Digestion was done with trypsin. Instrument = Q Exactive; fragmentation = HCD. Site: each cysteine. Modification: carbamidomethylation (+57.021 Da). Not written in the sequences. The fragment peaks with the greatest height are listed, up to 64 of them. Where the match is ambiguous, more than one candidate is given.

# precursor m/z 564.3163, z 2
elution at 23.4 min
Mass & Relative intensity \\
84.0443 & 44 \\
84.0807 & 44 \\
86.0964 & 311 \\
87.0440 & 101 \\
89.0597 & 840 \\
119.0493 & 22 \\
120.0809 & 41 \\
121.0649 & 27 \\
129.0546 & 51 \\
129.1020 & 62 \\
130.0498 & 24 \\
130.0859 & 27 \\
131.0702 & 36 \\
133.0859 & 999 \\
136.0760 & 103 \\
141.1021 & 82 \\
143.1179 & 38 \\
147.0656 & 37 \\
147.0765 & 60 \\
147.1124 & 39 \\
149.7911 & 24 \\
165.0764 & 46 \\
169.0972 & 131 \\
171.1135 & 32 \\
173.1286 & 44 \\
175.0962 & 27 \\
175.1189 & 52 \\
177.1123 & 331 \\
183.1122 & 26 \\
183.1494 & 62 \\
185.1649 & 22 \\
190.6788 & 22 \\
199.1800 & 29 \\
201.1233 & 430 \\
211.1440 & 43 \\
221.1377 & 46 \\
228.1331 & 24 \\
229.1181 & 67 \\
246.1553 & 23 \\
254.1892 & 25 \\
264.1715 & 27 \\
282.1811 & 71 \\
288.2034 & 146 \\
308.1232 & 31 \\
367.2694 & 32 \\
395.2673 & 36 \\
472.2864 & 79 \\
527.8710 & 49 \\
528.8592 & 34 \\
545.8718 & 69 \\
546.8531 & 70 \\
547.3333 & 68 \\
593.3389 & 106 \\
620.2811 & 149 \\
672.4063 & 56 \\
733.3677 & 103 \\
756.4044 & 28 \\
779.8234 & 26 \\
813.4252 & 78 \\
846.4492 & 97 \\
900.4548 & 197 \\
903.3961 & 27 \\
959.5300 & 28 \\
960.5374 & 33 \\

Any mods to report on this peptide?
No, none.

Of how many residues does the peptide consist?
A total of 10 residues.

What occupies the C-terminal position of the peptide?
R = arginine.

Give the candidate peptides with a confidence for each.
APLLLGCDIR (99%)

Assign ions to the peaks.
86.0964 imm. L/I; 620.2811 y5; 288.2034 y2; 169.0972 b2; 733.3677 y6; 846.4492 y7; 141.1021 a2; 282.1811 b3; 175.1189 y1; 395.2673 b4; 960.5374 y8 isotope; 367.2694 a4; 959.5300 y8; 264.1715 b3-H2O; 254.1892 a3
Looks chimeric with: DLSGYYLAAR/2 at m/z 564.79, with 229.1181 b2; 246.1553 y2; 593.3389 y5; 756.4044 y6; 813.4252 y7; 900.4548 y8